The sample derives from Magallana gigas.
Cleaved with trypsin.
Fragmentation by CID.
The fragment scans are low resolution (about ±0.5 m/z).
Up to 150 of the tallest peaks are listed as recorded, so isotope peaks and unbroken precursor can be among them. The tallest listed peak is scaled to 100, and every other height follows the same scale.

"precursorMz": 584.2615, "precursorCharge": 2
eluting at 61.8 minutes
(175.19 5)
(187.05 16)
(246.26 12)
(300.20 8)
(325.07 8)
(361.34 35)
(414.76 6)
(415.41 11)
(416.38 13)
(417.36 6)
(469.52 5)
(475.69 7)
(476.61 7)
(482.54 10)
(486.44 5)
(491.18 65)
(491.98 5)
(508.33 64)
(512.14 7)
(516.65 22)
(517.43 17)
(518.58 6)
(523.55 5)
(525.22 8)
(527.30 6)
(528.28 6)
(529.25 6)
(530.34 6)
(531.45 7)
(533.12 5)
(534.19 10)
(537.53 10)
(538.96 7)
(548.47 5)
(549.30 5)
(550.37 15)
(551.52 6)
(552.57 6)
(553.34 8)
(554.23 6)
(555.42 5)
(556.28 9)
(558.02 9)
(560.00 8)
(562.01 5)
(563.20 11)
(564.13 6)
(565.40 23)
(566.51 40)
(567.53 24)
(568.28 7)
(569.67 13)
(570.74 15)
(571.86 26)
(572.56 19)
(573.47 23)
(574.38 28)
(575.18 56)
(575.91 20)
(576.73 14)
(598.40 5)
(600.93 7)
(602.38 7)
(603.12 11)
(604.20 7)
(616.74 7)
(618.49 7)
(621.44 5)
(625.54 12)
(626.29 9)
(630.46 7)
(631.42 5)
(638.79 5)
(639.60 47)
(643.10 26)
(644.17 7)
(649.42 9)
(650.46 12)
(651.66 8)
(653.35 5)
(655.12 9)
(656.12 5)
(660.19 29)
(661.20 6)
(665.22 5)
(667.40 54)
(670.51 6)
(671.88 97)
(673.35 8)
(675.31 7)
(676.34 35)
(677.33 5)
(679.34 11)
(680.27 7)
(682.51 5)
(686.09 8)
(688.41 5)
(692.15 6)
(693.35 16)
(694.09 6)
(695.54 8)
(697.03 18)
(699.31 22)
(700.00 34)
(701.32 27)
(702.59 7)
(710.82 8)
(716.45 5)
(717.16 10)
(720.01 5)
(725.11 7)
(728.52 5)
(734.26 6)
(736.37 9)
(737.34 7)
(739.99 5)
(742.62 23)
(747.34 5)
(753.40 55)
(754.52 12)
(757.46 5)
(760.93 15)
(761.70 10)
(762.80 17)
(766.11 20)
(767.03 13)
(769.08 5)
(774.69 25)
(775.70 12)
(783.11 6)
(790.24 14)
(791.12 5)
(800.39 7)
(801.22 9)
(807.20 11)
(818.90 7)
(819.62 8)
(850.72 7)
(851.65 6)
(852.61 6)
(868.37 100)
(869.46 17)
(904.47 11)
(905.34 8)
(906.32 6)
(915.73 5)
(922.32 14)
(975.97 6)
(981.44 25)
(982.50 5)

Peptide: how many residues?
10 residues long.

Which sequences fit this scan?
DALDNMFDAR
Confidence: 99%

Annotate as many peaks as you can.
[(868.37, "y7"), (491.18, "y8++ or y4-NH3"), (508.33, "y4"), (575.18, "precursor-H2O++"), (753.40, "y6"), (639.60, "y5"), (361.34, "y3"), (660.19, "b6"), (981.44, "y8"), (869.46, "y7 isotope"), (187.05, "b2"), (922.32, "b8"), (246.26, "y2"), (754.52, "y6 isotope"), (415.41, "b4"), (904.47, "b8-H2O"), (300.20, "b3"), (661.20, "b6 isotope"), (982.50, "y8 isotope"), (175.19, "y1")]

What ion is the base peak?
The peak at m/z 868.37 is y7: the last 7 residues (DNMFDAR), charge 1+.